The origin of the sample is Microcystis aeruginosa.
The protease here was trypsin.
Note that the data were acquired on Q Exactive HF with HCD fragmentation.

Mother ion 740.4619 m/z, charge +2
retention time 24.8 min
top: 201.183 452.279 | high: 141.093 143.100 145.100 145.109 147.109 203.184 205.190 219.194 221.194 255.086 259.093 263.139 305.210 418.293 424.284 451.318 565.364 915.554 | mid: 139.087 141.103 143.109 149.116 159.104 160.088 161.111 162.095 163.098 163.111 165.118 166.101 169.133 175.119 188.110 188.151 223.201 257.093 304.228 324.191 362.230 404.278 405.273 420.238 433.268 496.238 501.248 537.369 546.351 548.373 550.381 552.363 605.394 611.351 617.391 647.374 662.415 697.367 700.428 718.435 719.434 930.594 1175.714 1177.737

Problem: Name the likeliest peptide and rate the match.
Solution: [+304.2054]-FIPVGGGPK[+304.2054], probability 99%

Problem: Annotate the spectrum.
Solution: 305.210 is intact tag; 424.284 is a1; 451.318 is y1; 452.279 is b1; 537.369 is a2; 548.373 is y2; 565.364 is b2; 605.394 is y3; 662.415 is b3; 719.434 is y5; 915.554 is y7

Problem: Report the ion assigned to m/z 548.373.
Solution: m/z 548.373 is identified as y2, representing the last 2 residues (PK), charge 1+.

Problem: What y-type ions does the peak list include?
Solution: y1, y2, y3, y5 and y7.

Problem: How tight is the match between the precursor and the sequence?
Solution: The theoretical value, m/z 740.4608, yields a relative error of +1.5 ppm.